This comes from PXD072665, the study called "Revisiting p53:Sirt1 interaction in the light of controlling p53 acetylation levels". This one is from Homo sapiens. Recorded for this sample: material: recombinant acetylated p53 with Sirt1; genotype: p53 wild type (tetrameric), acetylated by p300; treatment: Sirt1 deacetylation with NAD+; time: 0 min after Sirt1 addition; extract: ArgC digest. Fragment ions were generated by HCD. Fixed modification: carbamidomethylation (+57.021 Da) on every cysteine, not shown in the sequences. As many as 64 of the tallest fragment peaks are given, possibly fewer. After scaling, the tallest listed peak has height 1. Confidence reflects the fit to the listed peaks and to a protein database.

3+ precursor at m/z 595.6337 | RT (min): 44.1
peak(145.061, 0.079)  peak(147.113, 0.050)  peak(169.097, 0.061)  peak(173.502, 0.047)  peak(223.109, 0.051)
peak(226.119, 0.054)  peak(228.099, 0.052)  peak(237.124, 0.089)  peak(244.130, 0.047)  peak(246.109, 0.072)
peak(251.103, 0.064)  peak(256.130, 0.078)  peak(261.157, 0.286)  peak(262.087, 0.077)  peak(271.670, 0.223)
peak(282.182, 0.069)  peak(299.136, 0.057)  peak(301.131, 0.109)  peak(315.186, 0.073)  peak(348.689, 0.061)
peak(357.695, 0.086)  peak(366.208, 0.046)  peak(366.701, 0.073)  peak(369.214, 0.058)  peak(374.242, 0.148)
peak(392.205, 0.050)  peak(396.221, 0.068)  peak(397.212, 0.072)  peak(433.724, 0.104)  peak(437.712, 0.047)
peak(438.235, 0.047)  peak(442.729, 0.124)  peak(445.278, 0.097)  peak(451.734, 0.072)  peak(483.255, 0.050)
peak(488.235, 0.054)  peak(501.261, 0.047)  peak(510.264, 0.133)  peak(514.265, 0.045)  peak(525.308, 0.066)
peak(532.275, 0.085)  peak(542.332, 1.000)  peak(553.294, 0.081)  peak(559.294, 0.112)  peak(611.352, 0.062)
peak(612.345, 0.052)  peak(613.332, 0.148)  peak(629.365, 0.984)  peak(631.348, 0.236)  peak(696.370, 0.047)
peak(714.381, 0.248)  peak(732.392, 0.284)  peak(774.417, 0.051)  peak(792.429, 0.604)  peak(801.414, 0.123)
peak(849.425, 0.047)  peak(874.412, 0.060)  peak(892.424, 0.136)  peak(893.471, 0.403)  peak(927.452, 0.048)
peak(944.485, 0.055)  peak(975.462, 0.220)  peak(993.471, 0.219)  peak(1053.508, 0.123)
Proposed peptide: SGTAKSVTCTYSPALNK - firm, 99%
PTMs: only the fixed ones
Elemental formula: C75H125N21O27S
Calculated mass: 1783.8774 Da
Precursor error: +1.0 ppm
Share of listed intensity explained: 80%
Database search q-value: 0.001
Measured neutral mass: 1783.879 Da
Peptide ends: one end was not made by the enzyme
Order taken from the database: S1-G2, A4-S6
Peak assignments:
| m/z | ion |
|---|---|
| 147.113 | y1 |
| 261.157 | y2 |
| 374.242 | y3 |
| 445.278 | y4 |
| 542.332 | y5 |
| 271.670 | y5^2 |
| 629.365 | y6 |
| 315.186 | y6^2 |
| 792.429 | y7 |
| 893.471 | y8 |
| 1053.508 | y9 |
| 145.061 | b2 |
| 246.109 | b3 |
| 532.275 | b6 |
| 631.348 | b7 |
| 732.392 | b8 |
| 366.701 | b8^2 |
| 892.424 | b9 |
| 993.471 | b10 |
| 244.130 | y2-NH3 |
| 525.308 | y5-NH3 |
| 611.352 | y6-H2O |
| 774.417 | y7-H2O |
| 438.235 | y8-H2O^2 |
| 228.099 | b3-H2O |
| 299.136 | b4-H2O |
| 514.265 | b6-H2O |
| 613.332 | b7-H2O |
| 714.381 | b8-H2O |
| 357.695 | b8-H2O^2 |
| 874.412 | b9-H2O |
| 437.712 | b9-H2O^2 |
| 975.462 | b10-H2O |
| 488.235 | b10-H2O^2 |
| 169.097 | internal PA |
| 223.109 | internal YS-CO |
| 251.103 | internal YS |
| 256.130 | internal SPA |
| 262.087 | internal TC |
| 282.182 | internal PAL |
| 369.214 | internal SPAL |